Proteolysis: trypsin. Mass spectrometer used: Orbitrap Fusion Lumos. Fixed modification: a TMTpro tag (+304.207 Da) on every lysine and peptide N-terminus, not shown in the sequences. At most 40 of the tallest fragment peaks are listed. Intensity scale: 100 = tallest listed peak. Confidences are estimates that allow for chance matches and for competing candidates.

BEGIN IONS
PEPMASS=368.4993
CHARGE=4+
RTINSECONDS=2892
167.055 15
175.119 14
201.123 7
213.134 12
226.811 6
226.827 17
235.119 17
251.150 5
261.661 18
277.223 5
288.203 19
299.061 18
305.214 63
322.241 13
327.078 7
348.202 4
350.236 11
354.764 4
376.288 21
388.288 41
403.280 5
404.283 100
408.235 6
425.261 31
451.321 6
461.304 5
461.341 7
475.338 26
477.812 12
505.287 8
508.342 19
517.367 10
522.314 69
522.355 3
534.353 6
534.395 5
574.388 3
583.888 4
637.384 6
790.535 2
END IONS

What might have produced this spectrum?
1. VLKPHLR - 99%

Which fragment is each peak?
ion	m/z
y1+	175.12
y3++	213.13
internal PH	235.12
internal HL	251.15
y4++	261.66
y2+	288.20
cleaved tag	305.21
internal PHL	348.20
a1+	376.29
b1+	404.28
y3-NH3+	408.24
y3+	425.26
b3++	475.34
y5++	477.81
y4-NH3+	505.29
b2+	517.37
y4+	522.31
y6++	534.35

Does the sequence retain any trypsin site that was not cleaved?
It has none.